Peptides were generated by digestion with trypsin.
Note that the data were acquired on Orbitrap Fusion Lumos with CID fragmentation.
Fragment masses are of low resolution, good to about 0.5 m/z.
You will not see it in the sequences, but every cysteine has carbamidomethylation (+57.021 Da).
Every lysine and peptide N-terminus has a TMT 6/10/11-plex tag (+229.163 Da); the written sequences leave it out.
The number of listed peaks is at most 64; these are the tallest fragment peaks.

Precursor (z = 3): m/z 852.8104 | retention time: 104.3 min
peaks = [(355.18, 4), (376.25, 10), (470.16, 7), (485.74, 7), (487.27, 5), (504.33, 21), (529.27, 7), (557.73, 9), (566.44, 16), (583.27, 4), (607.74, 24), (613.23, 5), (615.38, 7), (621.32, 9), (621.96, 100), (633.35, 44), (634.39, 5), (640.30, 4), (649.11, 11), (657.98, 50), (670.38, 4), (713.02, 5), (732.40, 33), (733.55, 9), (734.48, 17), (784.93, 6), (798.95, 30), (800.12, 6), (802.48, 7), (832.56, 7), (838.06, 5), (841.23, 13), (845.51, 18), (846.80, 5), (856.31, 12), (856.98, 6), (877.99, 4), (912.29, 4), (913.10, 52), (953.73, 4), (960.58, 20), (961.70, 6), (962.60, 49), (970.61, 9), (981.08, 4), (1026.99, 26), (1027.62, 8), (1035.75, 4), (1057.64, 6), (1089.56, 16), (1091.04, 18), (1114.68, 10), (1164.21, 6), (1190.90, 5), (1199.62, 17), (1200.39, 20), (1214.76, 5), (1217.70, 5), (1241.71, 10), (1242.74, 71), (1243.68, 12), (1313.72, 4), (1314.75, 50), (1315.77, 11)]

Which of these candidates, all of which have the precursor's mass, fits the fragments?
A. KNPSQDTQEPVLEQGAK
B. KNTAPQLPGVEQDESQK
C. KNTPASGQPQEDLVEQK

C, that is, KNTPASGQPQEDLVEQK. Compare the matched b and y ions: 9 for A, 8 for B and 28 for C.

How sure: 0.99
Explained peaks: 376.25 (y1), 487.27 (y2-NH3), 504.33 (y2), 529.27 (b6++), 557.73 (b7++), 615.38 (y3-H2O), 621.96 (b8++), 633.35 (y3), 634.39 (y3 13C), 657.98 (y9++), 670.38 (b9++), 713.02 (y10-H2O++), 732.40 (y4), 733.55 (y4 13C), 734.48 (b10++), 784.93 (y12-H2O++), 798.95 (b11++), 802.48 (b3), 845.51 (y5), 856.31 (b12++), 877.99 (y14++), 913.10 (b13++), 960.58 (y6), 961.70 (y6 13C), 962.60 (b14++), 970.61 (b5), 1026.99 (b15++), 1057.64 (b6), 1089.56 (y7), 1091.04 (b16++), 1114.68 (b7), 1199.62 (y8-H2O), 1217.70 (y8), 1242.74 (b8), 1243.68 (b8 13C), 1314.75 (y9), 1315.77 (y9 13C)